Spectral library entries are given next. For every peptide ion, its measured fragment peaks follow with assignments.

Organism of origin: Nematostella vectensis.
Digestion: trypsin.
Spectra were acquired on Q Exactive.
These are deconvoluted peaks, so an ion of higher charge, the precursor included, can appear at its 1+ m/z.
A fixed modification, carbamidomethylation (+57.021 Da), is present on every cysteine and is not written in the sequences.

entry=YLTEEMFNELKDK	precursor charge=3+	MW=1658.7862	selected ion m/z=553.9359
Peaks
119.049; 67 / 120.081; 357 <F immonium> / 129.102; 158 <y1-H2O> / 130.086; 44 <y1-NH3> / 136.076; 999 <Y immonium> /
140.071; 38 / 147.113; 68 <y1> / 159.092; 28 / 165.102; 58 / 168.066; 30 /
175.119; 41 / 185.092; 41 / 185.165; 32 / 187.144; 28 <internal LT-CO> / 197.129; 22 <internal LT-H2O> /
200.140; 41 / 203.102; 180 <internal TE-CO> / 204.135; 27 / 213.087; 35 <internal TE-H2O> / 213.159; 30 /
215.139; 32 <internal LT> / 231.097; 184 <internal TE> / 235.144; 83 / 244.092; 23 <internal NE> / 244.130; 23 <y2-H2O> /
249.160; 521 <a2> / 262.138; 144 <y2> / 275.173; 20 / 276.134; 66 / 277.155; 104 <b2> /
292.128; 57 / 331.918; 26 / 360.140; 129 <internal TEE> / 372.225; 20 <y3-H2O> / 388.255; 21 /
390.234; 69 <y3> / 460.241; 27 / 491.184; 22 <internal TEEM> / 503.320; 64 <y4> / 512.760; 31 <y8^2+> /
582.346; 24 / 614.354; 22 <y5-H2O> / 632.363; 38 <y5> / 697.315; 20 / 718.386; 33 /
729.376; 28 <y6-NH3> / 746.404; 121 <y6> / 831.475; 84 / 893.473; 198 <y7> / 896.425; 35 /
1024.512; 122 <y8> / 1107.636; 28 / 1135.546; 94 <y9-H2O> / 1153.556; 222 <y9> / 1264.583; 68 <y10-H2O> /
1282.586; 51 / 1282.607; 22 <y10> / 1365.636; 26 <y11-H2O> / 1383.642; 268 <y11> / 1385.823; 21 /
1496.726; 60 <y12> / 1615.914; 40 / 1641.886; 20 / 1658.914; 234
$$$$
Estimated probability: 99%

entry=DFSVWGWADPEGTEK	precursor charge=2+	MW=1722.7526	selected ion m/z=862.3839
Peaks
120.081; 170 <F immonium> / 129.066; 16 / 129.102; 91 <y1-H2O> / 130.065; 81 / 130.087; 19 <y1-NH3> /
131.118; 17 / 132.081; 22 / 136.076; 66 / 147.112; 22 <y1> / 159.078; 26 /
159.092; 279 <W immonium> / 159.113; 26 / 173.130; 18 / 175.119; 16 / 191.118; 31 /
201.122; 28 / 234.145; 19 / 235.108; 226 <a2> / 244.108; 27 <internal WG> / 261.089; 22 /
263.102; 229 <b2> / 274.121; 23 / 276.156; 17 <y2> / 284.121; 18 <internal ADP> / 288.135; 16 /
300.158; 16 / 314.116; 20 / 332.124; 758 <b3-H2O> / 332.162; 30 / 338.150; 16 /
350.135; 236 <b3> / 376.168; 16 / 377.204; 21 <y3> / 385.167; 39 / 392.209; 18 /
401.181; 20 / 403.200; 21 / 416.214; 18 <y4-H2O> / 431.192; 212 <b4-H2O> / 434.224; 90 <y4> /
514.212; 25 <internal PEGTE> / 563.263; 16 <y5> / 572.252; 26 / 590.758; 18 / 599.248; 16 /
603.296; 17 / 616.260; 21 / 635.282; 26 <b5> / 642.308; 65 <y6-H2O> / 660.319; 999 <y6> /
692.304; 73 <b6> / 757.320; 17 / 775.344; 127 <y7> / 814.384; 70 / 846.382; 245 <y8> /
860.380; 16 <b7-H2O> / 942.453; 19 / 980.481; 21 / 1032.462; 144 <y9> / 1043.485; 25 /
1089.481; 438 <y10> / 1091.498; 31 / 1231.577; 57 / 1275.560; 519 <y11>
$$$$
Estimated probability: 99%

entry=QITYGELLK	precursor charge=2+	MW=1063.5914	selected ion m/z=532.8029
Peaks
74.061; 201 <T immonium> / 83.061; 42 / 84.045; 155 <E-H2O immonium> / 84.081; 250 <K-NH3 immonium> / 86.097; 999 <L/I immonium> /
91.055; 31 / 101.071; 114 <a1> / 102.055; 70 <E immonium> / 104.053; 31 / 110.071; 97 /
115.087; 31 / 120.081; 478 / 129.066; 152 / 129.102; 434 <y1-H2O> / 130.086; 208 <y1-NH3> /
136.076; 598 <Y immonium> / 141.066; 27 / 147.113; 389 <y1> / 169.134; 62 / 171.149; 42 /
173.129; 57 / 175.119; 73 / 185.165; 83 / 187.071; 29 <internal GE> / 196.145; 331 /
197.129; 382 <internal IT-H2O> / 199.181; 33 / 201.123; 54 / 205.098; 37 / 214.155; 387 <a2> /
215.139; 130 <internal IT> / 224.139; 144 <b2-H2O> / 225.123; 57 <b2-NH3> / 232.140; 41 / 234.145; 46 /
237.123; 199 <internal TY-CO> / 242.150; 61 <b2> / 242.187; 28 <y2-H2O> / 243.134; 76 <internal EL> / 244.166; 54 /
260.197; 178 <y2> / 265.119; 50 <internal TY> / 300.156; 115 <internal GEL> / 325.186; 45 <b3-H2O> / 326.170; 122 <b3-NH3> /
350.135; 44 <internal YGE> / 373.281; 97 <y3> / 412.234; 39 <y7^2+> / 427.260; 50 / 443.229; 44 /
463.216; 32 <internal YGEL> / 514.793; 33 / 546.256; 45 <b5-NH3> / 559.345; 370 <y5> / 565.303; 29 /
674.314; 132 <b6-H2O> / 703.339; 34 / 706.422; 44 / 722.408; 193 <y6> / 787.398; 116 <b7-H2O> /
821.447; 99 / 823.456; 431 <y7> / 1046.589; 460 / 1063.619; 32
$$$$
Estimated probability: 99%

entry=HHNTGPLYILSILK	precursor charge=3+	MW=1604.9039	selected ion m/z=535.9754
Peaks
116.071; 60 / 119.049; 51 / 120.081; 576 / 129.102; 696 <y1-H2O> / 130.086; 207 <y1-NH3> /
136.076; 999 <Y immonium> / 147.112; 278 <y1> / 155.081; 59 <internal GP> / 157.097; 241 / 173.129; 223 <internal LS-CO> /
175.119; 343 / 183.149; 412 <internal PL-CO> / 185.165; 50 / 191.081; 51 / 199.106; 55 /
199.180; 93 <internal IL-CO> / 201.123; 343 <internal LS> / 211.144; 71 <internal PL> / 213.159; 58 / 218.059; 76 /
227.175; 80 <internal IL> / 229.117; 94 / 249.159; 65 / 260.196; 192 <y2> / 265.116; 193 <b5-H2O^2+> /
266.996; 75 / 270.180; 175 / 274.121; 365 <b5^2+> / 296.197; 85 <internal ILS-H2O> / 299.063; 80 /
313.643; 67 <b6-H2O^2+> / 314.207; 75 <internal ILS> / 316.148; 92 / 331.197; 172 / 365.192; 262 /
370.184; 63 <b7-H2O^2+> / 373.281; 51 <y3> / 383.265; 64 / 390.194; 52 / 430.241; 57 /
452.222; 50 / 460.311; 191 <y4> / 460.720; 182 <b8^2+> / 474.272; 69 / 498.128; 58 /
520.276; 62 / 529.225; 64 <b5-H2O> / 547.237; 632 <b5> / 573.399; 481 <y5> / 574.316; 78 /
600.260; 116 / 644.288; 564 <b6> / 644.373; 107 / 686.480; 279 <y6> / 687.799; 60 /
689.208; 54 / 693.364; 64 / 757.378; 250 <b7> / 821.439; 53 / 849.545; 592 <y7> /
859.478; 74 / 872.477; 92 / 913.431; 57 / 920.435; 108 <b8>
$$$$
Estimated probability: 99%

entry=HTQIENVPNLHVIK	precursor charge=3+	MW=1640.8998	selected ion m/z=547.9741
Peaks
84.045; 169 <E-H2O immonium> / 84.081; 179 <K-NH3 immonium> / 86.097; 471 <L/I immonium> / 87.056; 416 <N immonium> / 102.055; 313 <E immonium> /
110.072; 802 <H immonium> / 120.081; 120 / 129.102; 207 <y1-H2O> / 130.050; 62 / 130.086; 202 <y1-NH3> /
147.113; 281 <y1> / 169.134; 63 <internal VP-CO> / 183.113; 103 / 186.124; 69 / 197.128; 48 <internal VP> /
209.139; 66 <internal HV-CO> / 212.103; 179 <internal PN> / 226.082; 144 <internal EN-H2O> / 226.634; 81 / 230.113; 65 <internal TQ> /
233.165; 49 / 237.135; 144 <internal HV> / 239.114; 206 <b2> / 244.093; 115 <internal EN> / 251.150; 53 <internal LH> /
260.197; 99 <y2> / 305.137; 109 / 305.654; 57 / 323.146; 60 / 325.187; 123 <internal PNL> /
332.208; 47 / 349.163; 64 <b3-H2O> / 350.218; 138 <internal LHV> / 359.265; 59 <y3> / 365.191; 54 <internal NLH> /
367.172; 251 <b3> / 393.187; 70 / 410.755; 161 <y7^2+> / 434.251; 159 / 452.264; 73 <a4> /
462.247; 486 <b4-H2O> / 480.257; 469 <b4> / 492.257; 47 / 496.323; 133 <y4> / 533.320; 110 /
561.315; 504 <internal PNLHV> / 591.289; 77 <b5-H2O> / 609.301; 409 <b5> / 609.409; 95 <y5> / 668.336; 62 /
674.398; 84 <internal PNLHVI> / 675.401; 123 / 695.344; 69 <a6> / 705.330; 76 <b6-H2O> / 706.328; 165 /
723.343; 321 <b6> / 723.454; 54 <y6> / 724.344; 516 / 724.457; 93 / 805.386; 42 <b7-NH3> /
820.503; 274 <y7> / 821.508; 999 / 823.407; 58 / 864.456; 62
$$$$
Estimated probability: 99%